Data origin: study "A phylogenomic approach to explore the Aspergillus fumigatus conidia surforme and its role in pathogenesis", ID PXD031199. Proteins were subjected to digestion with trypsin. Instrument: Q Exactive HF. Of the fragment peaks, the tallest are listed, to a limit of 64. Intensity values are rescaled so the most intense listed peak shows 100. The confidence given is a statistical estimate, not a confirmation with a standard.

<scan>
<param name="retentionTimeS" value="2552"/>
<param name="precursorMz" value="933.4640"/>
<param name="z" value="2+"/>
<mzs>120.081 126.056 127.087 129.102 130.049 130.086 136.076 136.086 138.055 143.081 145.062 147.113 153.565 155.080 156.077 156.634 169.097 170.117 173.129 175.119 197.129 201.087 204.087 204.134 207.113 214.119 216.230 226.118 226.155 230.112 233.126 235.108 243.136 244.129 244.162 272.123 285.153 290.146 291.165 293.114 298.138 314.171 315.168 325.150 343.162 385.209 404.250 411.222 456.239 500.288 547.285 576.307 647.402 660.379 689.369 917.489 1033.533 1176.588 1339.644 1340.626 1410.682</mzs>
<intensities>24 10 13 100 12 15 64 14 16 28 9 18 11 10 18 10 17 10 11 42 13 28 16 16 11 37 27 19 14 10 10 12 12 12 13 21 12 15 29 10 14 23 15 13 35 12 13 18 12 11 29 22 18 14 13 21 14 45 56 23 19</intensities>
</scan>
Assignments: Imm-Y at 136.076, b_2 at 143.081, y_1 at 175.119, b_3 at 214.119, AAE internal at 272.123, y_2 at 290.146, AEL internal at 314.171, a_4 at 315.168, b_4-H2O at 325.150, b_4 at 343.162, AAEL internal at 385.209, y_4 at 547.285, y_11 at 1176.588, y_12 at 1339.644, y_13 at 1410.682
Sequence: AAAELAYGSDSAVLKEDR
How sure: 0.50
Runners-up: AAAELAYGSDSAVIKEDR [0.50]